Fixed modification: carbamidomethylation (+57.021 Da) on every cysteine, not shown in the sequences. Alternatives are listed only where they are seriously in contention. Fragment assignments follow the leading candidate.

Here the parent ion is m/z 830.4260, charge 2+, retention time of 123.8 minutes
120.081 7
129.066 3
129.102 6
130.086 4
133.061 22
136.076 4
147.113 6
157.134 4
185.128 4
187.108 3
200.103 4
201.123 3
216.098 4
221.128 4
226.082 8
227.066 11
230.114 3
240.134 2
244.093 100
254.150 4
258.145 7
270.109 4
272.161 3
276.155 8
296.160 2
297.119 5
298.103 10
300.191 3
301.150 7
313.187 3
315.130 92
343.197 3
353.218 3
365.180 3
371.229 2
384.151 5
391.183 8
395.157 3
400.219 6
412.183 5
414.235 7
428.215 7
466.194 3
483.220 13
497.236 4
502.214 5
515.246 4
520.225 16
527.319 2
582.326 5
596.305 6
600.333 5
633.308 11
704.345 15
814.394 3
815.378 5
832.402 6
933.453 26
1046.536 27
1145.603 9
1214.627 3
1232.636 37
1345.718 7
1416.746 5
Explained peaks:
147.113  y1
276.155  y2
391.183  y3
520.225  y4
633.308  y5
704.345  y6
832.402  y7
933.453  y8
1046.536  y9
1145.603  y10
1232.636  y11
1345.718  y12
1416.746  y13
244.093  b2
315.130  b3
428.215  b4
515.246  b5
129.102  y1-H2O
130.086  y1-NH3
258.145  y2-H2O
502.214  y4-H2O
814.394  y7-H2O
815.378  y7-NH3
1214.627  y11-H2O
226.082  b2-H2O
227.066  b2-NH3
297.119  b3-H2O
298.103  b3-NH3
497.236  b5-H2O
596.305  b6-H2O
216.098  a2
400.219  a4
157.134  internal AI-CO
185.128  internal AI
187.108  internal SV
200.103  internal QA
201.123  internal IS
230.114  internal TQ
254.150  internal AIS-H2O
272.161  internal AIS
300.191  internal ISV
301.150  internal TQA
313.187  internal QAI
343.197  internal LTQ
371.229  internal AISV
414.235  internal LTQA
ID: DQAISVLTQAIEDEK (prob. 99%)
PTMs: none; Elemental formula: C70H118N18O28; Calculated monoisotopic mass: 1658.8363 Da; Matched intensity: 85%; Bonds covered: 13 of 14; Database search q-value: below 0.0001; Species: Dicentrarchus labrax

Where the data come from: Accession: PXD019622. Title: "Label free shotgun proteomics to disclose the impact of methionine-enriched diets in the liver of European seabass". The sample was obtained from Dicentrarchus labrax. Sample conditions: material: liver; time: 85 days of feeding. Digestion protease: trypsin. The peptides were measured on Q Exactive.